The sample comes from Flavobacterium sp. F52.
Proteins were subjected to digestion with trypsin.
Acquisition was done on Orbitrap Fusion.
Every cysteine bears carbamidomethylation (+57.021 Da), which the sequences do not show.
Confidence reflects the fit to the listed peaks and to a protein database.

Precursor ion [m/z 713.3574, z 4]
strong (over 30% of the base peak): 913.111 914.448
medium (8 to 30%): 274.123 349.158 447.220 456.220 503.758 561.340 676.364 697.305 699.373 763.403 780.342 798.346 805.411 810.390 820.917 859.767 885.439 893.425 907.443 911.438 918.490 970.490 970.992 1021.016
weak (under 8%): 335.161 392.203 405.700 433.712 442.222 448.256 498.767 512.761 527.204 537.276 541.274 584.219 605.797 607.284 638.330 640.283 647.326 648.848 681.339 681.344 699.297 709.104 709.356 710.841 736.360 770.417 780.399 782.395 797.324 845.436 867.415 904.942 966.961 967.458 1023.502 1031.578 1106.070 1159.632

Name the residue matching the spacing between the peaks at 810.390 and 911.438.
For a gap of 101.048, the match is threonine (T), with residue mass 101.048.

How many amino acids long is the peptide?
Peptide length = 27 residues.

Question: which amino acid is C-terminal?
Lysine, written K.

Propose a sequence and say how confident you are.
ICASHAGLTLGEDGATHQILEDIGLMK
Estimated probability: 99%

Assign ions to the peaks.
{"y4+": 448.26, "y5+": 561.34, "y6+": 676.36, "y7+": 805.41, "y8+": 918.49, "y9+": 1031.58, "y10+": 1159.63, "y11++": 648.85, "y12++": 699.37, "y14++": 763.40, "y15++": 820.92, "y16++": 885.44, "y18++": 970.49, "y18+++": 647.33, "y19++": 1021.02, "y21++": 1106.07, "y25+++": 859.77, "y26+++": 913.11, "b2+": 274.12, "b6+": 640.28, "b7+": 697.31, "b7++": 349.16, "b8+": 810.39, "b8++": 405.70, "b9+": 911.44, "b9++": 456.22, "b10++": 512.76, "b11++": 541.27, "b12++": 605.80, "b18+++": 607.28, "b19++": 966.96, "b20++": 1023.50, "y17-H2O++": 904.94, "b9-H2O+": 893.43, "b9-H2O++": 447.22, "b10-H2O++": 503.76, "a8+": 782.40, "precursor-NH3++++": 709.10, "precursor-NH3++++ 13C": 709.36, "b19++ 13C": 967.46, "y18++ 13C": 970.99}

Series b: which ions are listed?
b2, b6, b7, b8, b9, b10, b11, b12, b18, b19 and b20.